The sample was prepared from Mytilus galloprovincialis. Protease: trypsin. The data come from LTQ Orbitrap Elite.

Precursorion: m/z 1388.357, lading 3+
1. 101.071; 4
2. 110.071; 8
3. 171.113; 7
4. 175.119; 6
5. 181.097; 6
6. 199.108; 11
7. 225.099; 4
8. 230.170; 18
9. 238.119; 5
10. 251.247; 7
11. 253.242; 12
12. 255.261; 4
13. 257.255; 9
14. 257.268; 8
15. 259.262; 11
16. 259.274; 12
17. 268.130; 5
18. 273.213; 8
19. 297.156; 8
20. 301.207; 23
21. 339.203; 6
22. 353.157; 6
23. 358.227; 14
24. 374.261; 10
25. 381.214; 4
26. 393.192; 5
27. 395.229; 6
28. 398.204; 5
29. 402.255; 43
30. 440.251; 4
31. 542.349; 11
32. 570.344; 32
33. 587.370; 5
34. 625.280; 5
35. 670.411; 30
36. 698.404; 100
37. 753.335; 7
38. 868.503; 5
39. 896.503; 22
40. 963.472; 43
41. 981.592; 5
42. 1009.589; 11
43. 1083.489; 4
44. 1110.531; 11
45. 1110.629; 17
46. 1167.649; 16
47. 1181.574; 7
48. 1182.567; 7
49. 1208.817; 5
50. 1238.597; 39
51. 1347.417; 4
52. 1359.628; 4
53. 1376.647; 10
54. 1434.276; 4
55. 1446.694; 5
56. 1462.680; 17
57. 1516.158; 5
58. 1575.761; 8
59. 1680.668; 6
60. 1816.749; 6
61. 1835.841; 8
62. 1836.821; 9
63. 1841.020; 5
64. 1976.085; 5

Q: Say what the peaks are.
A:
175.119: y(1)
393.192: y(3)
625.280: y(5)
753.335: y(6)
963.472: y(8)
1110.531: y(9)
1181.574: y(10)
1238.597: y(11)
1462.680: y(13)
1575.761: y(14)
1836.821: y(16)
301.207: b(1)
402.255: b(2)
570.344: b(4)
698.404: b(5)
896.503: b(7)
1009.589: b(8)
1110.629: b(9)
1167.649: b(10)
273.213: a(1)
374.261: a(2)
542.349: a(4)
670.411: a(5)
868.503: a(7)
981.592: a(8)
171.113: TP-CO internal
181.097: TP-H2O internal
199.108: TP internal
225.099: SH internal
297.156: PAQ internal
339.203: PLQ internal
353.157: SHGA internal
398.204: TPAQ internal
440.251: QPTL internal
101.071: immonium Q
110.071: immonium H
230.170: whole tag

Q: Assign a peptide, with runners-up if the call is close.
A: [+229.1629]-ATPAQPTLTGPTSITAGTTGSWTC[+57.0215]ISHGAFPLQTMSMR
Match confidence: 99%

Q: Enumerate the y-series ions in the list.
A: y1, y3, y5, y6, y8, y9, y10, y11, y13, y14 and y16.

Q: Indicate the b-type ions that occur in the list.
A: b1, b2, b4, b5, b7, b8, b9 and b10.